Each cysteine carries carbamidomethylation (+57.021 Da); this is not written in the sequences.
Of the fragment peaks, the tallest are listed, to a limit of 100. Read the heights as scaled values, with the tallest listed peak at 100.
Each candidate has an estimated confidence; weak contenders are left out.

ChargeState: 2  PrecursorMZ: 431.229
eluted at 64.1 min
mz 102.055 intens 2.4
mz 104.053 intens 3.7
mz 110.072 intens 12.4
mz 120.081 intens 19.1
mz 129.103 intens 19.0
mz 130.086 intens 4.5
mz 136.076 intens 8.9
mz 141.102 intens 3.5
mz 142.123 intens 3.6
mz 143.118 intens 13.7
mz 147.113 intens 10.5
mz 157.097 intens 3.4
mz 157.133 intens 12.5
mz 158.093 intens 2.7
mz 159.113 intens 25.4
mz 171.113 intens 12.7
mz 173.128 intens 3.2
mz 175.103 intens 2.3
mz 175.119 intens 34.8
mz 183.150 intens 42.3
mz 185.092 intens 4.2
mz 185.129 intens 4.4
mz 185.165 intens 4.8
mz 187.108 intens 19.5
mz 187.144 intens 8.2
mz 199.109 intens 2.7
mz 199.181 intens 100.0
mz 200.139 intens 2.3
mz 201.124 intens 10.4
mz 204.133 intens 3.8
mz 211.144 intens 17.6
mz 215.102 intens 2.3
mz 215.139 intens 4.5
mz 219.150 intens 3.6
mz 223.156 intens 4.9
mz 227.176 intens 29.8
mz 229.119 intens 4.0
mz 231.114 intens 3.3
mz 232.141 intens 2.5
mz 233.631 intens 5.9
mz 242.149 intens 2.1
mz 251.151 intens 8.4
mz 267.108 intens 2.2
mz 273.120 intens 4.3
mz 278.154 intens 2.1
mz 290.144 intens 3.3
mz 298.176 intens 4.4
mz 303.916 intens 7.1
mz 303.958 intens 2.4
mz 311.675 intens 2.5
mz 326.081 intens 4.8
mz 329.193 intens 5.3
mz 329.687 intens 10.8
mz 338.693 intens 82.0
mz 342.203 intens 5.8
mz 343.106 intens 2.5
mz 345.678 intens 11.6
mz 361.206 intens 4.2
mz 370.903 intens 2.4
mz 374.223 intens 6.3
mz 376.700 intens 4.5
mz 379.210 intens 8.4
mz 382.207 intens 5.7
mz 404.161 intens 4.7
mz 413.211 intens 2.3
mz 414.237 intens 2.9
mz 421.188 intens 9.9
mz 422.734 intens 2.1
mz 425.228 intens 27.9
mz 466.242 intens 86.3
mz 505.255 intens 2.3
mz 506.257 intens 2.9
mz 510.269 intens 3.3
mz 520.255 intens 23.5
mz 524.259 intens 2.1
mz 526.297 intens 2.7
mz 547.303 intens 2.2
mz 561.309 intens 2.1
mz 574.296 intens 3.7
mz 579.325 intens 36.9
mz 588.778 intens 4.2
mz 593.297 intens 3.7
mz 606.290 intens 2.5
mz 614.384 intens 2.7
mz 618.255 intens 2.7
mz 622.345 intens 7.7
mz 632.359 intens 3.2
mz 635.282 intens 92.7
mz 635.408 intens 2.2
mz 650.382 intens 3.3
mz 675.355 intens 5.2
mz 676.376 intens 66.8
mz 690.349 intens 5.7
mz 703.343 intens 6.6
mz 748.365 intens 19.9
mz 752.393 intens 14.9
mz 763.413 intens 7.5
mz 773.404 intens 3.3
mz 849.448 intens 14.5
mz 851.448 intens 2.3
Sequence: LLDVMDR
ID confidence: very strong, 99%
Other possibilities: none close
Calculated mass: 860.4426 Da
Share of listed intensity explained: 29%
Bond coverage: 6 of 6
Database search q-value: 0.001
Precursor neutral mass: 860.443 Da
Annotated peaks: y1 +R (175.119); y2 +D (290.144); y3 +M (421.188); y4 +V (520.255); y5 +D (635.282); y6 +L (748.365); b2 +LL (227.176); b3 +D (342.203); y1-NH3 (158.093); y2-NH3 (273.120); y3-NH3 (404.161); y5-NH3 (618.255); a2 (199.181); immonium M (104.053)
Likely co-fragmented peptide: VSPLSFGR/2 at m/z 431.74, with b2 (187.108); y2 (232.141); y3 (379.210); y4 (466.242); y5 (579.325); y6 (676.376); y7 (763.413)

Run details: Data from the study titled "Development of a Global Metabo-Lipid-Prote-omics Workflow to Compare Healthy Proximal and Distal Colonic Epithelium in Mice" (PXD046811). The sample derives from Mus musculus. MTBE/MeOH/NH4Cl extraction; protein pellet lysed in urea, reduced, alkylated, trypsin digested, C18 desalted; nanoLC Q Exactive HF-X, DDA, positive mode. Sample conditions: genotype: wild type; health: healthy. The sample was digested using trypsin. These are HCD spectra acquired on Q Exactive HF-X.